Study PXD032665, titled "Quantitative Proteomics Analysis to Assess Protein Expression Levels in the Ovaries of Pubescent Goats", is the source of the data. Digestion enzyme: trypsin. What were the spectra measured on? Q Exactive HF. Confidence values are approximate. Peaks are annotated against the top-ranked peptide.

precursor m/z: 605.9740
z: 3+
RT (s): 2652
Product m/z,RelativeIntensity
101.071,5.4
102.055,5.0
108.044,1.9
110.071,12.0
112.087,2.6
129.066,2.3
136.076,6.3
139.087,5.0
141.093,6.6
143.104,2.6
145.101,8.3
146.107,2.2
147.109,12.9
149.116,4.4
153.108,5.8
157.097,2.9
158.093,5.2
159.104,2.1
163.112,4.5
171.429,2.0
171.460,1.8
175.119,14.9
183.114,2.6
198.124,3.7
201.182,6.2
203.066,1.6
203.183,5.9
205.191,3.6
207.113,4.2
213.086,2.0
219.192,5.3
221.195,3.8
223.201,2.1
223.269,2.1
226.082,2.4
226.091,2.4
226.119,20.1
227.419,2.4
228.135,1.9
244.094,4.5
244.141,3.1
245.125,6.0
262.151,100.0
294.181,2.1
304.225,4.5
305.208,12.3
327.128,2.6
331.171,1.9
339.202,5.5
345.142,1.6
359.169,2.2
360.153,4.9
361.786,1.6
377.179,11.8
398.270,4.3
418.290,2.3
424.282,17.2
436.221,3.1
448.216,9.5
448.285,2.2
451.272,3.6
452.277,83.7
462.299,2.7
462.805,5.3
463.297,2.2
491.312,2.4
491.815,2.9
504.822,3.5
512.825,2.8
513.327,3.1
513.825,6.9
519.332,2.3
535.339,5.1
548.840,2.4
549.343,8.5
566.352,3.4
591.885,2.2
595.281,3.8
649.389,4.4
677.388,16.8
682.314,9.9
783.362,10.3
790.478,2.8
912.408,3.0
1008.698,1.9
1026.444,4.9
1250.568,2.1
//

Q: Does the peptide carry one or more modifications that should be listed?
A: Yes. To be listed: an iTRAQ 8-plex tag on the N-terminus and deamidation on N11.

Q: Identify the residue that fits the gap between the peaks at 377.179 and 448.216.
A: That is a gap of 71.037, so it matches alanine (A) (residue mass 71.037).

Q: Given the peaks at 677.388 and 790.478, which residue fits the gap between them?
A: A difference of 113.090 is observed; it matches leucine or isoleucine (L/I), residue mass 113.084.

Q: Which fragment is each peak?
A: 262.151 -> y2; 452.277 -> b1; 226.119 -> internal PQ; 424.282 -> a1; 677.388 -> b3; 175.119 -> y1; 377.179 -> y3; 783.362 -> y7; 682.314 -> y6; 448.216 -> y4; 245.125 -> y2-NH3; 339.202 -> internal PQL; 101.071 -> immonium Q; 158.093 -> y1-NH3; 102.055 -> immonium E; 1026.444 -> y9; 360.153 -> y3-NH3; 244.094 -> internal NE; 649.389 -> a3; 595.281 -> y5; 198.124 -> internal PQ-CO; 244.141 -> y2-H2O; 912.408 -> y8; 790.478 -> b4; 327.128 -> internal NET-H2O; 112.087 -> immonium R-NH3; 226.082 -> internal NE-H2O; 359.169 -> y3-H2O; 1250.568 -> y11-NH3; 228.135 -> internal LN; 203.066 -> internal N(+0.98)S; 345.142 -> internal NET

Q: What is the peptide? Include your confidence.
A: (+304.21)-FPQLNETSFAN(+0.98)SR (99%)

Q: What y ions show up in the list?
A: y1, y2, y3, y4, y5, y6, y7, y8 and y9.

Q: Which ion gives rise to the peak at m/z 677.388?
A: The ion b3 gives the peak at m/z 677.388; it corresponds to the first 3 residues (FPQ), charge 1+.

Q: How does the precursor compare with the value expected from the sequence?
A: The m/z should be 605.9775 in theory, so the error is -5.7 ppm.